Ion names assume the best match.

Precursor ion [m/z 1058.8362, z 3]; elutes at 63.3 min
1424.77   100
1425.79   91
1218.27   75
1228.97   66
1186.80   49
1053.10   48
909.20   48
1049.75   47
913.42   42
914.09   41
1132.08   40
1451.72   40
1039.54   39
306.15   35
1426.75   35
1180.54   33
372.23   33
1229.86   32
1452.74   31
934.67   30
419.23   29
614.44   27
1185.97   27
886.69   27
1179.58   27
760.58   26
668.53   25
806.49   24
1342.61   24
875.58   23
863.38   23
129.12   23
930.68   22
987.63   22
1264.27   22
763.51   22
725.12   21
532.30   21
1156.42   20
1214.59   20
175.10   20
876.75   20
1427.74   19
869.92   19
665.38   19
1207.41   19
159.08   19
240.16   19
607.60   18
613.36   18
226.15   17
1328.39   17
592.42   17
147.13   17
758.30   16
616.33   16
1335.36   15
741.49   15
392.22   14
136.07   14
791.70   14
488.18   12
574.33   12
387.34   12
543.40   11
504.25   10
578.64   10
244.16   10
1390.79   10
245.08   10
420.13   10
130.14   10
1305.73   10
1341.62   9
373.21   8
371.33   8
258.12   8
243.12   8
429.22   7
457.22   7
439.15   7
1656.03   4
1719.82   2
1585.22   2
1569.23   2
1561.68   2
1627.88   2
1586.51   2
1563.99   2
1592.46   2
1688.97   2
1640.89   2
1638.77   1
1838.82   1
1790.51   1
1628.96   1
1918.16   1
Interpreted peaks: 147.13 -> y1 +K, 372.23 -> y3 +PQ, 758.30 -> y6 +EQE, 886.69 -> y7 +K, 543.40 -> y10++ +GAA, 1156.42 -> y11 +A, 607.60 -> y12++ +G, 1342.61 -> y13 +E, 1656.03 -> y16 +AEI, 614.44 -> y18+++ +LA, 1264.27 -> y25++, 1328.39 -> y26++ +K, 419.23 -> b4, 763.51 -> b7 +TKD, 1207.41 -> b11, 668.53 -> b13++ +GA, 725.12 -> b14++ +L, 760.58 -> b15++ +A, 1719.82 -> b17 +AE, 129.12 -> y1-H2O, 258.12 -> y2-NH3, 741.49 -> y6-NH3, 1179.58 -> a11, 1053.10 -> parent-H2O+++, 373.21 -> y3 isotope, 420.13 -> b4 isotope
Plausible peptides:
1. SEDSTKDDTDLGALAAEIEGAGAAKEQEPQK: high
Monoisotopic mass: 3173.4848 Da
Error: +0.6 ppm
Intensity explained: 26%
Bond coverage: 17 of 30
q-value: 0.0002
Source protein: Eukaryotic translation initiation factor 5B (Eif5b, Q05D44)
Protein positions: 9-39
Measured neutral mass: 3173.487 Da
Residues the ladder does not order: S1-S4, D8-L11, G12-A13, A16-E17, G22-A24, E26-E28, P29-Q30

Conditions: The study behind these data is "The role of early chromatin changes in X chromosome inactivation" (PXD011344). This sample is of Mus musculus origin. Conditions of this sample: strain: TX1072 female embryonic stem cell line or derived clone; material: embryonic stem cell nuclear extract; extract: anti-FLAG immunoprecipitation, on-bead digest. The digest was prepared with trypsin. For these measurements the instrument was Orbitrap Fusion and fragmentation was done by HCD. Fragments were measured at unit resolution, so match them within 0.5 m/z.